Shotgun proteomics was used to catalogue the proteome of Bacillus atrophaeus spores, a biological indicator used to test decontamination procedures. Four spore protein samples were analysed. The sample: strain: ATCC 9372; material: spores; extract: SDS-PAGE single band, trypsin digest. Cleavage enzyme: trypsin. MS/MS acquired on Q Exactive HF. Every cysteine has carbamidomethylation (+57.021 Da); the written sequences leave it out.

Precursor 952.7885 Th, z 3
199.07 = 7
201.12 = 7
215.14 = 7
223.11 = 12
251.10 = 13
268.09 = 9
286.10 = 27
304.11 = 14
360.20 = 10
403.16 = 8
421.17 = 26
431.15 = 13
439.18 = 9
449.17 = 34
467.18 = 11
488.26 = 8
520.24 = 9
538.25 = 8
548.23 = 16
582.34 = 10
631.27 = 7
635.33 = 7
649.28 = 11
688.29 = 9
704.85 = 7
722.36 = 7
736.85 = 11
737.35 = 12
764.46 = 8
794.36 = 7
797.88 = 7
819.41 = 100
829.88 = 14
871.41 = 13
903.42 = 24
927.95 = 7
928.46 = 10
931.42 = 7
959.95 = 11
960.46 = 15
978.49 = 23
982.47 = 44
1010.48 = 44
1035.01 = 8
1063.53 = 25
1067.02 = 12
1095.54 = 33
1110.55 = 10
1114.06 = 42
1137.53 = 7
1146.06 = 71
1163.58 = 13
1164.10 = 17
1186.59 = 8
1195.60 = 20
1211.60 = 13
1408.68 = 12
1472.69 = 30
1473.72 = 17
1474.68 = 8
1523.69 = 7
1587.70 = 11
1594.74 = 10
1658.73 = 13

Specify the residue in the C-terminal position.
Glycine [G].

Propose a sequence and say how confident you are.
ESSYVTGITLFADGGM(+15.99)TKYPSFQAGRG
Estimated confidence: 0.99

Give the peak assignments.
199.07 b2-H2O; 201.12 internal VT; 215.14 internal IT; 223.11 internal SY-CO; 251.10 internal SY; 286.10 b3-H2O; 304.11 b3; 360.20 y4; 439.18 a4; 449.17 b4-H2O; 467.18 b4; 488.26 y5; 548.23 b5-H2O; 635.33 y6; 649.28 b6-H2O; 704.85 y14-CH4SO^2+; 722.36 y7; 736.85 y14^2+; 737.35 y14^2+ isotope; 794.36 y15^2+; 819.41 y8; 829.88 y16^2+; 903.42 y17^2+; 959.95 y18^2+; 960.46 y18^2+ isotope; 978.49 y19-CH4SO^2+; 982.47 y9; 1010.48 y19^2+; 1063.53 y21-CH4SO^2+; 1067.02 y20^2+; 1095.54 y21^2+; 1110.55 y10; 1114.06 y22-CH4SO^2+; 1137.53 y22-NH3^2+; 1146.06 y22^2+; 1186.59 y23-H2O^2+; 1195.60 y23^2+; 1211.60 y11; 1472.69 y14; 1587.70 y15; 1658.73 y16

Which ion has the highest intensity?
The peak at m/z 819.41 is assigned to y8, which represents the last 8 residues (PSFQAGRG), charge 1+.